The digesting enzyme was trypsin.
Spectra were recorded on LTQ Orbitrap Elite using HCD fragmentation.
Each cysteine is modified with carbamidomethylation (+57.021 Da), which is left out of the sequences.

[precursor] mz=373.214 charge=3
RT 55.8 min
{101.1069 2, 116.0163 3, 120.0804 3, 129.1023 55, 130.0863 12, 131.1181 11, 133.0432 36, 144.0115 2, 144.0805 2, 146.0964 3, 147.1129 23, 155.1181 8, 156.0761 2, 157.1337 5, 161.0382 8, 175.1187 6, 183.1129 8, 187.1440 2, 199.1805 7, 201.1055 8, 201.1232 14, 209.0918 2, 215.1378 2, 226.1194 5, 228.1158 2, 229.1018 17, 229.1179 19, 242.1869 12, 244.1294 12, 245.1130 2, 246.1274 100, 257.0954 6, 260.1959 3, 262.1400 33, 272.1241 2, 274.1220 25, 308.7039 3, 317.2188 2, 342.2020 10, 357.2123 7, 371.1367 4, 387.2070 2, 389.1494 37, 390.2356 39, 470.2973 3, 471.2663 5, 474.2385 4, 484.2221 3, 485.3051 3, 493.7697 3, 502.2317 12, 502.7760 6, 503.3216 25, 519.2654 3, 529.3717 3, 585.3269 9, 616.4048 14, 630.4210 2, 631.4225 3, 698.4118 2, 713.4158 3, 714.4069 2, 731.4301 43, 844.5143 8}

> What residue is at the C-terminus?
Lysine (K)

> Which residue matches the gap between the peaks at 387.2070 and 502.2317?
Observed difference: 115.0247. Matching residue: aspartate (D). Residue mass: 115.0269.

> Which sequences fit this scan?
ICLDIIKDK
Match confidence: almost certain, 98%

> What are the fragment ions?
147.1129 [y1], 262.1400 [y2], 390.2356 [y3], 503.3216 [y4], 616.4048 [y5], 308.7039 [y5(2+)], 731.4301 [y6], 844.5143 [y7], 502.7760 [y8(2+)], 274.1220 [b2], 387.2070 [b3], 502.2317 [b4], 129.1023 [y1-H2O], 130.0863 [y1-NH3], 244.1294 [y2-H2O], 245.1130 [y2-NH3], 485.3051 [y4-H2O], 713.4158 [y6-H2O], 714.4069 [y6-NH3], 357.2123 [y6-H2O(2+)], 493.7697 [y8-H2O(2+)], 484.2221 [b4-H2O], 246.1274 [a2], 474.2385 [a4], 201.1232 [internal LD-CO], 229.1179 [internal LD], 242.1869 [internal IK], 342.2020 [internal LDI], 389.1494 [internal CLD], 470.2973 [internal DIIK], 101.1069 [imm(K)], 133.0432 [imm(C(cam))]

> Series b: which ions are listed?
b2, b3 and b4.

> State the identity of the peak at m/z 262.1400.
The peak at m/z 262.1400 belongs to y2, i.e. the last 2 residues (DK), charge 1+.

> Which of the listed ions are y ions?
y1, y2, y3, y4, y5, y6, y7 and y8.

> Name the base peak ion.
The peak at m/z 246.1274 belongs to a2, i.e. the first 2 residues (IC), charge 1+, minus CO.